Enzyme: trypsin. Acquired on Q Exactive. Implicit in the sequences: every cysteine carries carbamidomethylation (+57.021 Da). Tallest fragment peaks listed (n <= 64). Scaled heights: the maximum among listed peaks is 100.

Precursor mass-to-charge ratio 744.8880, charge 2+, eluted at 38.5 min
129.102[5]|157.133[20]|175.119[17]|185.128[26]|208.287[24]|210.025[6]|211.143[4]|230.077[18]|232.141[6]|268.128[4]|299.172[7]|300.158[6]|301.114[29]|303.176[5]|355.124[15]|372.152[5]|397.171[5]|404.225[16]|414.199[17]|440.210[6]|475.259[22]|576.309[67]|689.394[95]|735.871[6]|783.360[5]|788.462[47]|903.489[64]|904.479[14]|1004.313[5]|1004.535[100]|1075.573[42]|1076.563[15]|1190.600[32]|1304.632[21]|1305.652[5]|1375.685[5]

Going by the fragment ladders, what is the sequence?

The 2+ precursor ion, m/z 744.8880, has neutral mass 1487.761 Da.

y series, C-terminal residue first, counted from water plus a proton (19.018):
y1 175.119: +156.101 = R
y2 232.141: +57.022 = G
y3 303.176: +71.035 = A
y4 404.225: +101.049 = T
y5 475.259: +71.034 = A
y6 576.309: +101.050 = T
y7 689.394: +113.085 = L/I
y8 788.462: +99.068 = V
y9 903.489: +115.027 = D
y10 1004.535: +101.046 = T
y11 1075.573: +71.038 = A
y12 1190.600: +115.027 = D
y13 1304.632: +114.032 = N
y14 1375.685: +71.053 = A
From the last y ion up to MH+: 113.08 = L/I

b series, reading in from the N-terminus, initial value a proton (1.007):
b2 185.128: +184.121 = a gap that could be A + L/I
b3 299.172: +114.044 = N
b4 414.199: +115.027 = D

LANDATDVITATAGR, calculated mass 1487.758 Da, is the peptide that was matched. Note that the steps do not separate L from I.

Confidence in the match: confident, 99%
Peak annotations: a2 = 157.133; y1 = 175.119; b2 = 185.128; internal-ND = 230.077; y2 = 232.141; b3 = 299.172; internal-AND = 301.114; y3 = 303.176; internal-ANDA = 372.152; b4-NH3 = 397.171; y4 = 404.225; b4 = 414.199; y5 = 475.259; y6 = 576.309; y7 = 689.394; y8 = 788.462; y9 = 903.489; y10 = 1004.535; y11 = 1075.573; y12 = 1190.600; y13 = 1304.632; y14 = 1375.685